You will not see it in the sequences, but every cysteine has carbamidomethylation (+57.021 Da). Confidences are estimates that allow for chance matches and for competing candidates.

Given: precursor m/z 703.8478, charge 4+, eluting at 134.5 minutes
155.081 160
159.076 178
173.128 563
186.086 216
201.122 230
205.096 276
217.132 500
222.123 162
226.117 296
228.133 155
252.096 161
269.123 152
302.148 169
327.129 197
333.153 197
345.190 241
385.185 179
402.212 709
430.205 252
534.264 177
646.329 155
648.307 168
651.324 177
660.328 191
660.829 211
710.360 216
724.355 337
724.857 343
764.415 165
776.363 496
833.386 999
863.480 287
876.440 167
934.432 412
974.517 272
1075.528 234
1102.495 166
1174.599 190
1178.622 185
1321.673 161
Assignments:
y4+: 534.264
y5+: 648.307
y7+: 776.363
y8+: 833.386
y9+: 934.432
b3+: 226.117
b5+: 430.205
b9+: 974.517
b13++: 724.355
y2-NH3+: 201.122
y3-H2O+: 402.212
int. GAG: 186.086
int. GPF: 302.148
int. PDN: 327.129
int. FGQ: 333.153
b13++ 13C: 724.857
ID: AGPFGQLFRPDNFVFGQTGAGNNW(ox)AK, about even, 40%

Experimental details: enzyme=trypsin. Run on Q Exactive.